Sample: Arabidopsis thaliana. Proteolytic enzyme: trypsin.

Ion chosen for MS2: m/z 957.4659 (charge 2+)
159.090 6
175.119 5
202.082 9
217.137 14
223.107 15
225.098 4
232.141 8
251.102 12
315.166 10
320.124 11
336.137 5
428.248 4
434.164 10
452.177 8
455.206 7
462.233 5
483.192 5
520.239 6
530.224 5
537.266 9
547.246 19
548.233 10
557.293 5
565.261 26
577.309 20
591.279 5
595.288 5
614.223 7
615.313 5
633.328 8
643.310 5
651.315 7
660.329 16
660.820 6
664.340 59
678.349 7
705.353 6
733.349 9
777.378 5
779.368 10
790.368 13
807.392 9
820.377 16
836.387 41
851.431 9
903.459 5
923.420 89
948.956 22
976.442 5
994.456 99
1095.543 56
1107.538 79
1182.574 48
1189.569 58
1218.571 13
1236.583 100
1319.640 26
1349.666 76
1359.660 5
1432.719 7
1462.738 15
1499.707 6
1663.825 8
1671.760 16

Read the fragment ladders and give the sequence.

Taking the precursor at m/z 957.4659 with its charge of 2+, we get a neutral mass of 1912.917 Da.

With water plus a proton (19.018) as the starting point, the y ladder from the C-terminus reads:
y1 175.119: +156.101 = R
y2 232.141: +57.022 = G
y 577.309: +345.168 = a gap, not read here
y 664.340: +87.031 = S
y 779.368: +115.028 = D
y 836.387: +57.019 = G
y 923.420: +87.033 = S
y 994.456: +71.036 = A
y 1107.538: +113.082 = L/I
y 1236.583: +129.045 = E
y 1349.666: +113.083 = L/I
y 1462.738: +113.072 = L/I
y 1663.825: +201.087 = a gap, perhaps N + S
From the final y ion to the full peptide (MH+): 250.10 = a gap, perhaps S + Y

Here is the b series, read from the N-terminus and starting from a proton (1.007):
b2 251.102: +250.095 = a gap, perhaps C + F, or S + Y
b4 452.177: +201.075 = a gap, perhaps N + S
b5 565.261: +113.084 = L/I
b6 678.349: +113.088 = L/I
b7 807.392: +129.043 = E

From these steps alone: <gap 250.095><gap 201.075>LLELASGDS<gap 345.168>GR. I and L are not distinguished.

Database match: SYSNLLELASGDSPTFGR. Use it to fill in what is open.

The gap of 250.095 is SY, calculated 250.095.
The gap of 201.075 is SN, calculated 201.075.
The gap of 345.168 is PTF, calculated 345.169.
The whole peptide comes to 1912.917 Da, against 1912.917 measured.

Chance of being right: 0.99
Labelled peaks:
ion	m/z
y12	1236.58
y10	994.46
y9	923.42
y11	1107.54
y13	1349.67
y6	664.34
y8	836.39
b5	565.26
p-NH3^2+	948.96
y5	577.31
b5-H2O	547.25
b6-H2O	660.33
y14	1462.74
a2	223.11
b7-NH3	790.37
y12-H2O	1218.57
b2	251.10
b3-H2O	320.12
y7	779.37
b5-NH3	548.23
b4-H2O	434.16
internal SNL	315.17
internal SN	202.08
b7	807.39
a5	537.27
y2	232.14
y16	1663.83
b4	452.18
b6	678.35
y1	175.12
y10-H2O	976.44
internal SNLL	428.25
Likely interfering peptide: MGFFLHSPFPSSEIYR (2+), giving b3 336.14, b6 733.35, b7 820.38, y9 1095.54, y10 1182.57, y11 1319.64, y12 1432.72